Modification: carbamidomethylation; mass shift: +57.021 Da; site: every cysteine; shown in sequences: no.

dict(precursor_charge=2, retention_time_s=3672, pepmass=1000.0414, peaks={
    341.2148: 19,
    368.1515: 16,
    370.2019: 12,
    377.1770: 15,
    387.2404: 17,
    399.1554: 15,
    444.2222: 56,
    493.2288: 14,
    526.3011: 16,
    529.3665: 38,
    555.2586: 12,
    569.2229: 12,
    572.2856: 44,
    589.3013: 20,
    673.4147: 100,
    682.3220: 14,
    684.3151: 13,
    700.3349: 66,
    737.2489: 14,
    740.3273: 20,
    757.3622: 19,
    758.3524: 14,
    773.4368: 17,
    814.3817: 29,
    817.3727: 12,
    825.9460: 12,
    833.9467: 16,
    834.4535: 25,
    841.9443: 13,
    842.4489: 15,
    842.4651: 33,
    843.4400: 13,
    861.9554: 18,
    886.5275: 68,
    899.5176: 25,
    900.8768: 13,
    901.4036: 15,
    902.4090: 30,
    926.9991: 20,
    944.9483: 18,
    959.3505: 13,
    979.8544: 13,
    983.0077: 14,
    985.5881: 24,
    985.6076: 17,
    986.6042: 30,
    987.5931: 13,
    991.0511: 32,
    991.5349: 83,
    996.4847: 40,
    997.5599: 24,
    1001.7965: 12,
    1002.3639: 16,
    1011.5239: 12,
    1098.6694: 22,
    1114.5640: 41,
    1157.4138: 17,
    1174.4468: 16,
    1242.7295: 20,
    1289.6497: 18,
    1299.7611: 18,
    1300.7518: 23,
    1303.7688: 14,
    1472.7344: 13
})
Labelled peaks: 529.3665 [y5], 673.4147 [y7], 886.5275 [y9], 985.6076 [y10], 1098.6694 [y11], 1242.7295 [y13], 1299.7611 [y14], 842.4651 [y17++], 444.2222 [b4], 572.2856 [b5], 700.3349 [b6], 757.3622 [b7], 814.3817 [b8], 901.4036 [b9], 833.9467 [y17-NH3++], 555.2586 [b5-NH3], 682.3220 [b6-H2O], 740.3273 [b7-NH3], 996.4847 [b10-H2O], 991.0511 [parent-H2O++], 991.5349 [parent-NH3++], 370.2019 [internal IQQ], 834.4535 [y17-NH3++ M+1]
Matches:
1. AMIQQQGGSIVNVGSIVGLK, 99%
PTMs: none
Molecular formula: C86H151N25O27S
Mass error: -12.5 ppm
Intensity explained: 53%
Bonds covered: 11 of 19
Neutral mass: 1998.068 Da

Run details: Conditions of this sample: organism: Macaca fascicularis; material: sperm. The proteins underwent trypsin digestion. The instrument used was timsTOF Pro.